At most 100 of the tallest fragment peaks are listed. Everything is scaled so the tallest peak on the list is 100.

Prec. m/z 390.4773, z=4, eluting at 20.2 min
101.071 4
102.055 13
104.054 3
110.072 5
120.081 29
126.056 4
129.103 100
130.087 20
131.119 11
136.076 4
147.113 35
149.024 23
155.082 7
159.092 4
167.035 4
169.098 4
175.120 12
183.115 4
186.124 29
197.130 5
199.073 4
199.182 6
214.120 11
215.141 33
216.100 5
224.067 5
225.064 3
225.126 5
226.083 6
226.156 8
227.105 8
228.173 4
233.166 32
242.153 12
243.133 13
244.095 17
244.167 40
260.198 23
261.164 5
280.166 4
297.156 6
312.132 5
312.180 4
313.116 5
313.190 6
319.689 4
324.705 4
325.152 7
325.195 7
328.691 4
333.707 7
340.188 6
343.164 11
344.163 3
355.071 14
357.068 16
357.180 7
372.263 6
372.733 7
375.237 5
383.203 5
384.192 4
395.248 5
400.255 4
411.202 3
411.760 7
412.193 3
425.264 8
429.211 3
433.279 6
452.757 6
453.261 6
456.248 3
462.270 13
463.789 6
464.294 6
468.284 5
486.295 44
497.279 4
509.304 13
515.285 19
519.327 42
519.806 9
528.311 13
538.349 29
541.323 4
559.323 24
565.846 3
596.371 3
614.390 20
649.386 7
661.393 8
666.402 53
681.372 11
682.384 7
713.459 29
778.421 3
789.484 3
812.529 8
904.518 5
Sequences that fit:
  QSNVLLDKDITGKK 0.90
Mods: none | Formula: C67H119N19O23 | Monoisotopic mass: 1557.8726 Da | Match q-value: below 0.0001 | Stretches of unproven order: Q1-S2, N3-V4, D9-I10, T11-K13
Ions assigned: [(101.071, "a1"), (129.103, "y1-H2O"), (130.087, "y1-NH3"), (147.113, "y1"), (199.073, "b2-NH3"), (216.100, "b2"), (312.132, "b3-H2O"), (313.116, "b3-NH3"), (395.248, "y7^2"), (411.202, "b4-H2O"), (429.211, "b4"), (433.279, "y4"), (452.757, "y8^2"), (453.261, "y8^2+i"), (509.304, "y9^2"), (565.846, "y10^2"), (661.393, "y6"), (789.484, "y7"), (904.518, "y8")]
Probably mixed in: LENVVKPEIK [z=3] - b2 243.133, y2 260.198, b3 357.180, b4 456.248, y4 486.295, y5 614.390, y6 713.459, y7 812.529

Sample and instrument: Origin (species): Saccharomyces cerevisiae. The sample: material: mitochondria; genotype: wild type; method: Orbitrap Exploris 480, DDA positive mode. Proteins were proteolysed with trypsin. Fragmentation by HCD.